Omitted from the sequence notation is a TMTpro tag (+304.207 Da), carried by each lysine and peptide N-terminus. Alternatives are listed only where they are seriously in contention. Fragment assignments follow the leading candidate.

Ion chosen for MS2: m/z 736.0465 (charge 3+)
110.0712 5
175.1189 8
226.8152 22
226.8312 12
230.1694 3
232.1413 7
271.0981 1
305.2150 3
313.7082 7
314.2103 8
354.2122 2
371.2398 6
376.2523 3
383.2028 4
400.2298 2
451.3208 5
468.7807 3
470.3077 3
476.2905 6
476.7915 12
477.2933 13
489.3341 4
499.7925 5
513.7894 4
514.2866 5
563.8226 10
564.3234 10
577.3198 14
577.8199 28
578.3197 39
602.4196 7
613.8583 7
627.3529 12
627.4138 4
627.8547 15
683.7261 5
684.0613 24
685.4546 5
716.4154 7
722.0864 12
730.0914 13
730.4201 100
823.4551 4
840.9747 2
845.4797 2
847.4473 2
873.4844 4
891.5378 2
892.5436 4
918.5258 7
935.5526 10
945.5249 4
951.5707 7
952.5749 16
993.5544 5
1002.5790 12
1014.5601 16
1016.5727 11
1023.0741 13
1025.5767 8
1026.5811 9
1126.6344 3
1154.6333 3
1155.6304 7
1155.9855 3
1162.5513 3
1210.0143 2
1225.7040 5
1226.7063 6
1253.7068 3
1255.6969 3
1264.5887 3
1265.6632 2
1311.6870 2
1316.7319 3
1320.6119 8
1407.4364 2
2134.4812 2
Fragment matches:
  110.0712 H immonium
  175.1189 y(1)
  305.2150 intact tag
  376.2523 b(1)
  383.2028 y(3)-NH3
  400.2298 y(3)
  489.3341 b(2)
  513.7894 b(7)-H2O(2+)
  514.2866 b(7)-H2O(2+)+i
  578.3197 b(8)-H2O(2+)
  602.4196 b(3)
  685.4546 b(4)-CH4SO
  847.4473 y(7)
  1026.5811 b(7)-H2O
  1155.6304 b(8)-H2O
  1162.5513 y(10)
  1320.6119 y(12)
Shortlist:
#1 ALLM(ox)HGTEGEVYANPQR: 99%
Elemental formula: C89[13C]7H153N25[15N]2O30S; Theoretical neutral mass: 2205.1173 Da; Share of listed intensity explained: 18%; Neutral mass: 2205.118 Da

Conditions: The enzyme used for digestion was trypsin. Run on Orbitrap Fusion Lumos.